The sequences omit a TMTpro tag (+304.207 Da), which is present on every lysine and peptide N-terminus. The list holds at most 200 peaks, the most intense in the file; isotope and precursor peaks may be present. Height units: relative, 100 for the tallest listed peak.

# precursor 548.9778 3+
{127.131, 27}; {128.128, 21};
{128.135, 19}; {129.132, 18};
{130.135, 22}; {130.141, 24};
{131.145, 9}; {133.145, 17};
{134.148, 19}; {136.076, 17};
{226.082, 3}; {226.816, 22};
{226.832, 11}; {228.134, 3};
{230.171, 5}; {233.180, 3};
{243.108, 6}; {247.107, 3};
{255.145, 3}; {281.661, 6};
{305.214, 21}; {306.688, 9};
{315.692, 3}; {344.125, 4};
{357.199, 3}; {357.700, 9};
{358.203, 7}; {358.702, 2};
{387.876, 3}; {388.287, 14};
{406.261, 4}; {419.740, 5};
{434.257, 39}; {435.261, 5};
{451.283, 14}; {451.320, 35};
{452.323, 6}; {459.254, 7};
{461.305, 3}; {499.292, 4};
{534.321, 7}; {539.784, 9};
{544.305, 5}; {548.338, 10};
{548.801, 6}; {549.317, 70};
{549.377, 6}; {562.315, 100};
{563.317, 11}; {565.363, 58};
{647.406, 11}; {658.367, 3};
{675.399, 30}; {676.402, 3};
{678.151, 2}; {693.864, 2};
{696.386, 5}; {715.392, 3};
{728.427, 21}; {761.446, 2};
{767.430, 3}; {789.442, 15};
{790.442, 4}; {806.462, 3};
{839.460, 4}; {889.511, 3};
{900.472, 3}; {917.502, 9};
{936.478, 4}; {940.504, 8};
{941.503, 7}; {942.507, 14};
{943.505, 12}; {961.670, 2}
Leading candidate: EQINQYNK [high, 99%]
Monoisotopic mass: 1643.9128 Da
Explained intensity: 66%
Bonds covered: 7 of 7
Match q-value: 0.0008
Protein match: ATP synthase subunit alpha (atpA, Q6MGM5)
Location: 16-23
Taxon: Bdellovibrio bacteriovorus
Annotated peaks: reporter ion = 127.131 | reporter ion = 128.128 | reporter ion = 128.135 | reporter ion = 129.132 | reporter ion = 130.135 | reporter ion = 130.141 | reporter ion = 131.145 | reporter ion = 133.145 | reporter ion = 134.148 | immonium Y = 136.076 | internal-IN = 228.134 | internal-NQ = 243.108 | tag ion = 305.214 | a1 = 406.261 | b1 = 434.257 | b1 isotope = 435.261 | y1 = 451.320 | y1 isotope = 452.323 | a2 = 534.321 | b2-H2O = 544.305 | b2 = 562.315 | b2 isotope = 563.317 | y2 = 565.363 | a3 = 647.406 | b3-NH3 = 658.367 | b3 = 675.399 | b3 isotope = 676.402 | y3 = 728.427 | a4 = 761.446 | b4 = 789.442 | b4 isotope = 790.442 | y4-NH3 = 839.460 | a5 = 889.511 | b5-NH3 = 900.472 | b5 = 917.502

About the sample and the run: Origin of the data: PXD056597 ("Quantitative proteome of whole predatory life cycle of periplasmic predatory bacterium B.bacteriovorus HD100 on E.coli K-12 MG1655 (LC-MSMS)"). The origin of the sample is Bdellovibrio bacteriovorus HD100. Sample conditions: strain: HD100 and K-12 MG1655; material: cell pellet; genotype: wild type; medium: Ca/HEPES buffer. Protein cleavage by trypsin. Data acquired on Orbitrap Fusion Lumos.